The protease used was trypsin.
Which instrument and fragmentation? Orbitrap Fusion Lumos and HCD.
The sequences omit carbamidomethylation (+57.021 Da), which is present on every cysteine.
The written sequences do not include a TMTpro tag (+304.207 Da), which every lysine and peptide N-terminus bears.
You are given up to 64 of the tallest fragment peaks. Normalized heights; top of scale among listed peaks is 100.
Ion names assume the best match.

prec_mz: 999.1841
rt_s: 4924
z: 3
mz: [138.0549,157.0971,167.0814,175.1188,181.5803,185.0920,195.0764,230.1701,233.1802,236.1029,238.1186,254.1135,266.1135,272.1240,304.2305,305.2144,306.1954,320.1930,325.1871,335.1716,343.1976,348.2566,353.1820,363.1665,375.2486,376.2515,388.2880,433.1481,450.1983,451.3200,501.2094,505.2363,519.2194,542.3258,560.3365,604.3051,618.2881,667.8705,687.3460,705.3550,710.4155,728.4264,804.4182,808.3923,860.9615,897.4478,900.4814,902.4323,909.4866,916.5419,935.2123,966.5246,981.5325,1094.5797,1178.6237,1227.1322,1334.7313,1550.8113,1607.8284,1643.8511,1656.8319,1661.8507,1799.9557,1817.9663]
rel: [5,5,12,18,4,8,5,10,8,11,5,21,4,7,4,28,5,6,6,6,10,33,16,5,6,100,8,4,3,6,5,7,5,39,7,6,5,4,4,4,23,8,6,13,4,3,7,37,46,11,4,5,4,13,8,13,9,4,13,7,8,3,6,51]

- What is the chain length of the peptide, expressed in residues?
  Peptide length = 23 residues.

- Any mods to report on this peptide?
  Yes. The peptide carries the following: phosphorylation on S3.

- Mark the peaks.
  175.1188 -> y1, 505.2363 -> y4, 604.3051 -> y5, 902.4323 -> y8, 1334.7313 -> y9, 667.8705 -> y9^2, 1550.8113 -> y11, 1607.8284 -> y12, 804.4182 -> y12^2, 860.9615 -> y13^2, 1817.9663 -> y14, 909.4866 -> y14^2, 1094.5797 -> y18^2, 1178.6237 -> y20^2, 376.2515 -> b1, 808.3923 -> b5, 1799.9557 -> y14-H2O, 900.4814 -> y14-H2O^2, 542.3258 -> b3-H3PO4, 710.4155 -> b5-H3PO4, 981.5325 -> b8-H3PO4, 348.2566 -> a1, 966.5246 -> p-H3PO4^3, 157.0971 -> internal PS-CO, 167.0814 -> internal PS-H2O, 185.0920 -> internal PS, 254.1135 -> internal PSS-H2O, 272.1240 -> internal PSS, 353.1820 -> internal PAPS, 433.1481 -> internal PS(+79.97)PA, 916.5419 -> internal PLGSEK, 305.2144 -> intact tag

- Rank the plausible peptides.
  APS(+79.97)PAPSSVPLGSEKPSNVSQDR
Assignment confidence: 99%
Other candidates: none

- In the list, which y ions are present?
  y1, y4, y5, y8, y9, y11, y12, y13, y14, y18 and y20.

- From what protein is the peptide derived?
  Ankyrin repeat domain-containing protein 17 (ANKRD17, O75179), residues 2399 to 2421.